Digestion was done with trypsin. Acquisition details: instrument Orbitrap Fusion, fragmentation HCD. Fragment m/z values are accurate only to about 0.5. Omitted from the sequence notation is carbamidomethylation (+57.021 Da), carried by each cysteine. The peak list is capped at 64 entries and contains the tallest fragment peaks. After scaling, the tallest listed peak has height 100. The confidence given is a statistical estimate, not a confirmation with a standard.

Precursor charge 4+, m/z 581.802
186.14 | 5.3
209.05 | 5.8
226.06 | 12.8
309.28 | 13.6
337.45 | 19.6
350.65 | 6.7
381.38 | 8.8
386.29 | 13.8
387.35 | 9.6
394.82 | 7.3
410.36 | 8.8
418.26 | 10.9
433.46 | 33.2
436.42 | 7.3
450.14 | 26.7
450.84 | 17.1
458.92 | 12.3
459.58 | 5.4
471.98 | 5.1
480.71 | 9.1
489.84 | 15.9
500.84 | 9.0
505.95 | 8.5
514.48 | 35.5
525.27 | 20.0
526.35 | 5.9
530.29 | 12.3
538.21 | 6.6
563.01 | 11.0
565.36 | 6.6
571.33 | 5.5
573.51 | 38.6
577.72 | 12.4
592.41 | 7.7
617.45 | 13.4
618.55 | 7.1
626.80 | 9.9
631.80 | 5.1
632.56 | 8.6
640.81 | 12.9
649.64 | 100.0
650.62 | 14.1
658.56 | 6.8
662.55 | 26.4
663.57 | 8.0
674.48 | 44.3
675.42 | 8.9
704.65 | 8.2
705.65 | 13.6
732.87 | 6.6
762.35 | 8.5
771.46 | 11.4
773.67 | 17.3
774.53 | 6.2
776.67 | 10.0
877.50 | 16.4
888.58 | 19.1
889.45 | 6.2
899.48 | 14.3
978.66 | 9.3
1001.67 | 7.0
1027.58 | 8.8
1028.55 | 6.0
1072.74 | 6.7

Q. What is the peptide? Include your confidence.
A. GAAHPHEAQQPQALDVGSLNRK (0.99)

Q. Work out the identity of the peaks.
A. 530.29 -> y4; 617.45 -> y5; 674.48 -> y6; 773.67 -> y7; 888.58 -> y8; 1001.67 -> y9; 1072.74 -> y10; 649.64 -> y12^2; 433.46 -> y12^3; 877.50 -> y16^2; 571.33 -> b6; 350.65 -> b7^2; 771.46 -> b8; 386.29 -> b8^2; 899.48 -> b9; 1027.58 -> b10; 514.48 -> b10^2; 563.01 -> b11^2; 626.80 -> b12^2; 662.55 -> b13^2; 776.67 -> b15^2; 704.65 -> y13-H2O^2; 309.28 -> a4 or y5^2; 577.72 -> prec-H2O^4; 618.55 -> y5 iso1; 675.42 -> y6 iso1; 774.53 -> y7 iso1; 889.45 -> y8 iso1; 1028.55 -> b10 iso1

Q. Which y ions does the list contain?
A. y4, y5, y6, y7, y8, y9, y10, y12 and y16.

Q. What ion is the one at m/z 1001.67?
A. The signal at m/z 1001.67 corresponds to y9, namely the last 9 residues (LDVGSLNRK), charge 1+.

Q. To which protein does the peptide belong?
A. Large ribosomal subunit protein uL13 (rplM, A9W605), residues 128 to 149.

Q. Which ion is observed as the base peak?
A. It is y12^2 at m/z 649.64: the last 12 residues (PQALDVGSLNRK), charge 2+.